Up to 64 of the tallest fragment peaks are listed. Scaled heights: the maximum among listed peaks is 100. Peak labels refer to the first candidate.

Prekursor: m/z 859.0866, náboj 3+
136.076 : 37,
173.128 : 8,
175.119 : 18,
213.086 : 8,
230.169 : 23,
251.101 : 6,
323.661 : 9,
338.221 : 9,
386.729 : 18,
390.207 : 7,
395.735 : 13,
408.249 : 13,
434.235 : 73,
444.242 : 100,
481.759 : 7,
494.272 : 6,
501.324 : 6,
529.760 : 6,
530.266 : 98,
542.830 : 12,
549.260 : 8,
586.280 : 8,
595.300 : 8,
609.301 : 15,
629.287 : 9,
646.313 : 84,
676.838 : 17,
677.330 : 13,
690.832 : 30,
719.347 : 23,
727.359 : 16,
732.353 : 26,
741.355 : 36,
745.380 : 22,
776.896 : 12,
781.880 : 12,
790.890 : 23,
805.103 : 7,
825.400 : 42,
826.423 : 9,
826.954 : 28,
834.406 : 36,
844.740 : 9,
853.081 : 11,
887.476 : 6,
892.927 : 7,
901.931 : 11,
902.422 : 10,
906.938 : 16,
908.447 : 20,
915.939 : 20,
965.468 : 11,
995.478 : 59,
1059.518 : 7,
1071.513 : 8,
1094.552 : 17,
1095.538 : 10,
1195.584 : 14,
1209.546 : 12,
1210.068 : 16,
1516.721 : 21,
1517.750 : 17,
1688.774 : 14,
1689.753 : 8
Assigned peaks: 136.076 is Y immonium, 175.119 is y1, 213.086 is int(PD), 230.169 is intact tag, 251.101 is int(SY), 323.661 is y6^2+, 386.729 is b5^2+, 434.235 is y4, 444.242 is b6^2+, 501.324 is b3, 530.266 is b8^2+, 549.260 is y5, 609.301 is b10^2+, 629.287 is y6-NH3, 646.313 is y6, 690.832 is b11^2+, 732.353 is b12-H2O^2+, 741.355 is b12^2+, 745.380 is y7, 781.880 is b13-H2O^2+, 790.890 is b13^2+, 825.400 is b14-H2O^2+, 834.406 is b14^2+, 853.081 is p-H2O^3+, 887.476 is b6, 906.938 is b15-H2O^2+, 908.447 is y8, 915.939 is b15^2+, 965.468 is b16^2+, 995.478 is y9, 1059.518 is b8, 1071.513 is b18^2+, 1094.552 is y10, 1195.584 is y11, 1516.721 is y14, 1688.774 is y16
Peptide candidates:
  [TMT6plex]-ASIRDN[Deamidated]GDGTYTVSYVPDTTGR	0.99
Modified residues: a TMT 6/10/11-plex tag on the N-terminus and deamidation on N6
Calculated mass: 2574.2401 Da
Precursor error: -0.8 ppm
Matched intensity: 75%
Cleavages seen: 14 of 21
From protein: Filamin (Q90WF1)
Protein positions: 1584-1605
Measured neutral mass: 2574.238 Da

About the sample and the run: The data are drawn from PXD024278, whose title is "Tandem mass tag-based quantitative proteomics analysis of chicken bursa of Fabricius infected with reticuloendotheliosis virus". The biological material was derived from Gallus gallus. Sample conditions: strain: specific-pathogen-free chicken; material: bursa of Fabricius; fraction: 5. Protease for the digest: trypsin. The mass spectrometer used was Q Exactive Plus, with HCD as the fragmentation method.